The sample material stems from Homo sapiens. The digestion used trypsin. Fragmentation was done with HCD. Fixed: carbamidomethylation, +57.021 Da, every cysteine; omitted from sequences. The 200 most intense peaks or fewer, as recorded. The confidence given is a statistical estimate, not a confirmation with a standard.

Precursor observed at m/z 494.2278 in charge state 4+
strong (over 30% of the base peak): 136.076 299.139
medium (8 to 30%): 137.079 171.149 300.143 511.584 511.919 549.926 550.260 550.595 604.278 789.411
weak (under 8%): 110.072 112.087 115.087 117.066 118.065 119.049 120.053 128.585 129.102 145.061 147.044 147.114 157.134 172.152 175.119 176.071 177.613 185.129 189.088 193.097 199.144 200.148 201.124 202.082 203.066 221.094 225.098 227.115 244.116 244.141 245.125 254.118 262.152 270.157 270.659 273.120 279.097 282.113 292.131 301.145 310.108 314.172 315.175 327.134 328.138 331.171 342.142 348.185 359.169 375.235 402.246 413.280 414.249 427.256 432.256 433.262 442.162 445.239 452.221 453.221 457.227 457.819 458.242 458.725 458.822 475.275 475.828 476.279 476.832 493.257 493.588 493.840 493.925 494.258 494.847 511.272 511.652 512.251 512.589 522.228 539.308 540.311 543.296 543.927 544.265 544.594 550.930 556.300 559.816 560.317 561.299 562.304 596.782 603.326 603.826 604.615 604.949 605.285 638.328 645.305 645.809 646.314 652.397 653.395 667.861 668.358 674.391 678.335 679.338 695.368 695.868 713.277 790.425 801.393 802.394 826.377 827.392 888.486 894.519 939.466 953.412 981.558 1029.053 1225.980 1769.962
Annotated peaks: 175.119 = y1, 262.152 = y2, 475.275 = y4, 348.185 = y6^2+, 596.782 = y11^2+, 645.305 = y12^2+, 511.584 = y14^3+, 549.926 = y15^3+, 604.278 = y16^3+, 327.134 = b2, 442.162 = b3, 244.141 = y2-H2O, 245.125 = y2-NH3, 458.242 = y4-NH3, 678.335 = y6-NH3, 299.139 = a2, 193.097 = internal GY-CO, 203.066 = internal DS, 221.094 = internal GY, 279.097 = internal YD, 359.169 = internal DSR, 522.228 = internal YDSR, 112.087 = immonium R-NH3, 136.076 = immonium Y, 137.079 = immonium Y iso1, 300.143 = a2 iso1, 301.145 = a2 iso2, 328.138 = b2 iso1, 476.279 = y4 iso1, 511.919 = y14^3+ iso1, 512.251 = y14^3+ iso2, 512.589 = y14^3+ iso3, 550.260 = y15^3+ iso1, 550.595 = y15^3+ iso2, 550.930 = y15^3+ iso3, 604.615 = y16^3+ iso1, 604.949 = y16^3+ iso2, 605.285 = y16^3+ iso3, 645.809 = y12^2+ iso1, 646.314 = y12^2+ iso2, 679.338 = y6-NH3 iso1
Peptide call: YYDSRPGGYGYGYGRSR (90%)
Calculated mass: 1972.8816 Da
Intensity explained: 68%
Cleavages seen: 9 of 16
Source protein: RNA-binding protein 3 (RBM3, P98179)
Precursor neutral mass: 1972.882 Da
Residues whose order the peaks leave open: S4-R5, G7-Y11, G12-Y13, G14-R15